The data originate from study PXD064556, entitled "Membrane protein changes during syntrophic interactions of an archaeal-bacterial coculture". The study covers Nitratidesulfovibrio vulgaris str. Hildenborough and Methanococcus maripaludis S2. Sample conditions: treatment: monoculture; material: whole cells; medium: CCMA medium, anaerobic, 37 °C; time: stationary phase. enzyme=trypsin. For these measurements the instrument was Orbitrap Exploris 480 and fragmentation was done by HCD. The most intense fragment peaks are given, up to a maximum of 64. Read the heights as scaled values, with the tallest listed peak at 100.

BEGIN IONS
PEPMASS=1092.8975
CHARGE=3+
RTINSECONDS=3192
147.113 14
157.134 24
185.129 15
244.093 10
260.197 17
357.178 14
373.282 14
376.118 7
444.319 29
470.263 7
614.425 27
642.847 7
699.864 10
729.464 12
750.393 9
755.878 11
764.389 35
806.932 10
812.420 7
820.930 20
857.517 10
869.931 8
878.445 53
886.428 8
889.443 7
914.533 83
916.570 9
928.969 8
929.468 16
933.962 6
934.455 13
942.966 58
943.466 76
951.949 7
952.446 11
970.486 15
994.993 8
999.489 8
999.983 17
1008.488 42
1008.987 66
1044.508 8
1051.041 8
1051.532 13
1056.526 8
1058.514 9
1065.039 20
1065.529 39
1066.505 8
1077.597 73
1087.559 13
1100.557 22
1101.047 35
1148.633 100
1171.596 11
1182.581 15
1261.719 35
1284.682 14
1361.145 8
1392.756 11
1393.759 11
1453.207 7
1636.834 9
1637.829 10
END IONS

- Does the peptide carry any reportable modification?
  None.

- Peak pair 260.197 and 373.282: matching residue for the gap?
  Observed 113.085, residue mass 113.084, matched to leucine or isoleucine (L/I).

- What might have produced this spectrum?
  ALSEEKRDELLNEIDEMIAYGQDGIALIK
Confidence: confident, 99%
Other candidates: none close

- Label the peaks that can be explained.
  147.11 = y1, 157.13 = a2, 185.13 = b2, 244.09 = internal NE, 260.20 = y2, 357.18 = internal LNE, 373.28 = y3, 376.12 = internal DEM, 444.32 = y4, 470.26 = internal ELLN, 614.43 = y6, 642.85 = b11++, 699.86 = b12++, 755.88 = b13-NH3++, 764.39 = b13++, 812.42 = b14-NH3++, 820.93 = b14++, 857.52 = y8, 869.93 = b15-NH3++, 878.45 = b15++, 914.53 = y9, 929.47 = b8, 933.96 = b16-H2O++, 934.46 = b16-NH3++, 942.97 = b16++, 943.47 = b16++ 13C, 999.49 = b17-H2O++, 999.98 = b17-H2O++ 13C, 1008.49 = b17++, 1008.99 = b17++ 13C, 1058.51 = b9, 1077.60 = y10, 1148.63 = y11, 1171.60 = b10, 1261.72 = y12, 1284.68 = b11, 1392.76 = y13, 1393.76 = y13 13C, 1636.83 = y15, 1637.83 = y15 13C

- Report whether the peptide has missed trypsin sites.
  2: after K6 and R7.

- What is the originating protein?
  F420-non-reducing hydrogenase subunit alpha (vhuA, Q6LWL5, Methanococcus maripaludis), residues 175 to 203.

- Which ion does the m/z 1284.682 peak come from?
  The peak at m/z 1284.682 belongs to b11, i.e. the first 11 residues (ALSEEKRDELL), charge 1+.

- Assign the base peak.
  The ion at m/z 1148.633 is y11, corresponding to the last 11 residues (AYGQDGIALIK), charge 1+.